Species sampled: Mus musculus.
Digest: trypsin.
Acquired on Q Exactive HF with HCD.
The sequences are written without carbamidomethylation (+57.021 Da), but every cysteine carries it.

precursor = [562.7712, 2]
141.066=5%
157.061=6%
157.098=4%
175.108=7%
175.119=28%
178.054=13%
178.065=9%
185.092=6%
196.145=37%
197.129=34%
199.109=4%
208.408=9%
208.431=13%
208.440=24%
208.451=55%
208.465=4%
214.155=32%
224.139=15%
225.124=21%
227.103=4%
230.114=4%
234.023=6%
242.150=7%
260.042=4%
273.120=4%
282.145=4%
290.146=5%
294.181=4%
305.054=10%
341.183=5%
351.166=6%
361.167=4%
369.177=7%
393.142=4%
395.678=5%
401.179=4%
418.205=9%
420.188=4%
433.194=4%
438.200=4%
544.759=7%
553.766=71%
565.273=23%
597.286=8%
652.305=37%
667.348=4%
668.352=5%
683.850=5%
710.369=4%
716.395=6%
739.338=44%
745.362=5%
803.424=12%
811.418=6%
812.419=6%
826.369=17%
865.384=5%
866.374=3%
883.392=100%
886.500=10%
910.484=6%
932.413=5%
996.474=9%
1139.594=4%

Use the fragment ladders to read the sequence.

The precursor's neutral mass is 1123.528 Da, given m/z 562.7712 and charge 2+.

y series (read from the C-terminus; start 19.018, water plus a proton):
y1 175.119: +156.101 = R
y2 290.146: +115.027 = D
y3 418.205: +128.059 = Q
y4 565.273: +147.068 = F
y5 652.305: +87.032 = S
y6 739.338: +87.033 = S
y7 826.369: +87.031 = S
y8 883.392: +57.023 = G
y9 996.474: +113.082 = L/I
MH+ exceeds the last y ion by 128.06, corresponding to Q

The match is the peptide QLGSSSFQDR. Its calculated mass is 1123.526 Da. These steps cannot tell L from I.

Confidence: confident
What each peak is: {"y1": 175.119, "a2": 214.155, "b2-H2O": 224.139, "b2-NH3": 225.124, "b2": 242.150, "y2-NH3": 273.120, "b3-NH3": 282.145, "y2": 290.146, "y6-H2O^2": 361.167, "b4-NH3": 369.177, "y3-NH3": 401.179, "y3": 418.205, "y8-H2O^2": 433.194, "parent-H2O^2": 553.766, "y4": 565.273, "y5": 652.305, "y6": 739.338, "y7": 826.369, "y8-H2O": 865.384, "y8": 883.392, "b9-H2O": 932.413, "y9": 996.474}